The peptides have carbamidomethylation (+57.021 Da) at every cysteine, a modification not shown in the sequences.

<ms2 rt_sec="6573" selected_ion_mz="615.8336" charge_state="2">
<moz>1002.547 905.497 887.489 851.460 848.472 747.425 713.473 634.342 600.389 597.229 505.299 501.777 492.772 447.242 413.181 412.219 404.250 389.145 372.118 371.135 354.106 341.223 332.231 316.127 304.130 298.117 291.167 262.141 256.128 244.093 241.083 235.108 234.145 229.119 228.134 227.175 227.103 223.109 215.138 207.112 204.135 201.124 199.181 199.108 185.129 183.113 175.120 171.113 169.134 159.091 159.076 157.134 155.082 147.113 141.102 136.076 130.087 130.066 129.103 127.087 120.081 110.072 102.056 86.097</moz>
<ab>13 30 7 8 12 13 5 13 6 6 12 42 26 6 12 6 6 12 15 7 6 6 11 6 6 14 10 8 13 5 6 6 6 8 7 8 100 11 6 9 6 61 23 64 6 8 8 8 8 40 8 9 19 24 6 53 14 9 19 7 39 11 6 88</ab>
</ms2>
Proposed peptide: DLPGTLETLGSK
Confidence: near certain
Not ruled out: nothing close
Formula: C53H91N13O20; Theoretical neutral mass: 1229.6503 Da; Error: +1.9 ppm; Bond coverage: 10 of 11; Protein: Protein-tyrosine-phosphatase (CELE_Y69A2AR.19, Q95XJ2); Protein positions: 329-340; Protein's organism: Caenorhabditis elegans
Fragment assignments: 86.097 -> Imm-L/I; 102.056 -> Imm-E; 129.103 -> y(1)-H2O; 130.087 -> y(1)-NH3; 147.113 -> y(1); 201.124 -> a(2); 229.119 -> b(2); 234.145 -> y(2); 256.128 -> internal-PGT; 291.167 -> y(3); 404.250 -> y(4); 492.772 -> y(10)-H2O^2; 501.777 -> y(10)^2; 505.299 -> y(5); 634.342 -> y(6); 747.425 -> y(7); 848.472 -> y(8); 887.489 -> y(9)-H2O; 905.497 -> y(9); 1002.547 -> y(10)

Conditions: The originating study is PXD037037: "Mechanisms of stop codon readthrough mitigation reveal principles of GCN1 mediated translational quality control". Species listed for the study: Caenorhabditis elegans and Homo sapiens. Proteins were digested with trypsin. The instrument in this experiment was Q Exactive HF; ions were fragmented by HCD.